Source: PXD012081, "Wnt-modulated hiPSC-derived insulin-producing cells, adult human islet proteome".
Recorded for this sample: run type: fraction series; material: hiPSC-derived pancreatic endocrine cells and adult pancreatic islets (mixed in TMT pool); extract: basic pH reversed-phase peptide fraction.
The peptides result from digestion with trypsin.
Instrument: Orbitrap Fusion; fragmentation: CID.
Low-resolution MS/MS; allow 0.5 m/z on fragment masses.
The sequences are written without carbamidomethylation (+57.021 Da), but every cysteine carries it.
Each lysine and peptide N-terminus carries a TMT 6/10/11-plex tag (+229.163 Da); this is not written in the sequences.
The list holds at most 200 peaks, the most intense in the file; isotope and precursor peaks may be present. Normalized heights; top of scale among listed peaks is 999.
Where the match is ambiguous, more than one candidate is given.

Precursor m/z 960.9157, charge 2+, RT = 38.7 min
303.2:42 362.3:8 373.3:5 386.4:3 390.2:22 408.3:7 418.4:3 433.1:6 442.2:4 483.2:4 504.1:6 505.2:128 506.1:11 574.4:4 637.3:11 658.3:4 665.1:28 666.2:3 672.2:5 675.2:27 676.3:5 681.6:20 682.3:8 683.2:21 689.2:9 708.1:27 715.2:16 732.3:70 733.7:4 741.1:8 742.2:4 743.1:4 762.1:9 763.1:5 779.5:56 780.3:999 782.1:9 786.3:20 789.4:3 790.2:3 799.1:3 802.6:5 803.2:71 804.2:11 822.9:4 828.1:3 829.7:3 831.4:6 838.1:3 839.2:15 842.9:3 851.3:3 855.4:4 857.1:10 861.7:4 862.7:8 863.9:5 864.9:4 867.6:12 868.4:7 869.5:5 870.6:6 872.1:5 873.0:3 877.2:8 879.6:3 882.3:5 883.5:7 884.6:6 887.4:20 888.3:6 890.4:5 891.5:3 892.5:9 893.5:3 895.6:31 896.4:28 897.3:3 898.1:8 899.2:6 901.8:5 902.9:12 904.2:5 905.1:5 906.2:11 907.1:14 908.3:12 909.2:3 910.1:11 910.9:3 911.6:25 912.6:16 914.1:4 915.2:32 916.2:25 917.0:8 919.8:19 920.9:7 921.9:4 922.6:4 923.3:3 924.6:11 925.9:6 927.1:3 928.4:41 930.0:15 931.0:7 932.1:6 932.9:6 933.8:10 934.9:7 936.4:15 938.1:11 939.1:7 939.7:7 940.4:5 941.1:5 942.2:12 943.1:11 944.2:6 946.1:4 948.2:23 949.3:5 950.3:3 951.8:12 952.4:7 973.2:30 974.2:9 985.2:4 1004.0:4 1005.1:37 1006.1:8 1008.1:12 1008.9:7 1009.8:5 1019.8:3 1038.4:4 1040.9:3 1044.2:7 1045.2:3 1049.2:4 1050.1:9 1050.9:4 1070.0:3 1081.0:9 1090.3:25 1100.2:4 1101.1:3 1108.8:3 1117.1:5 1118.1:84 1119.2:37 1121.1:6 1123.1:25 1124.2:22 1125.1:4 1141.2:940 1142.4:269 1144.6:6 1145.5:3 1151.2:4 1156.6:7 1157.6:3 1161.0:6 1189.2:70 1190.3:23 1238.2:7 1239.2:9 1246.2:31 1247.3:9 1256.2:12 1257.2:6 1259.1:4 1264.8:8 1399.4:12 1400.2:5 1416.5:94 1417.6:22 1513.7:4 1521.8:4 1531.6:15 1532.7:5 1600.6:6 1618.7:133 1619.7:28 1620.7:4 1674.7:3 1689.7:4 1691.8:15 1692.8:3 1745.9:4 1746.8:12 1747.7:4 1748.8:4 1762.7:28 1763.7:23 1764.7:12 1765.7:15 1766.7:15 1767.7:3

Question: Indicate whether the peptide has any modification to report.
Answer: No modifications to list.

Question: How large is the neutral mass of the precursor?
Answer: The value is 1919.817 Da, the product of (m/z − 1.00728) and 2.

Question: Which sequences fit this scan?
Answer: CDCDPAGIAGPCDAGR - almost certain

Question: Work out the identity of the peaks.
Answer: 303.2 [y(3)] | 675.2 [y(6)] | 732.3 [y(7)] | 803.2 [y(8)] | 973.2 [y(10)] | 1141.2 [y(12)] | 1416.5 [y(14)] | 390.2 [b(1)] | 505.2 [b(2)] | 665.1 [b(3)] | 780.3 [b(4)] | 948.2 [b(6)] | 1005.1 [b(7)] | 1118.1 [b(8)] | 1189.2 [b(9)] | 1246.2 [b(10)] | 1618.7 [b(13)] | 506.1 [b(2) 13C] | 666.2 [b(3) 13C] | 676.3 [y(6) 13C] | 804.2 [y(8) 13C] | 949.3 [b(6) 13C] | 974.2 [y(10) 13C] | 1006.1 [b(7) 13C] | 1119.2 [b(8) 13C] | 1142.4 [y(12) 13C] | 1190.3 [b(9) 13C] | 1247.3 [b(10) 13C] | 1417.6 [y(14) 13C] | 1619.7 [b(13) 13C]

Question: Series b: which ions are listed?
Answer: b1, b2, b3, b4, b6, b7, b8, b9, b10 and b13.

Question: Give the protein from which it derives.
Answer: Laminin subunit gamma-2 (LAMC2, Q13753), residues 139 to 154.

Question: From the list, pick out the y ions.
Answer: y3, y6, y7, y8, y10, y12 and y14.

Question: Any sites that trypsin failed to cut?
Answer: None present.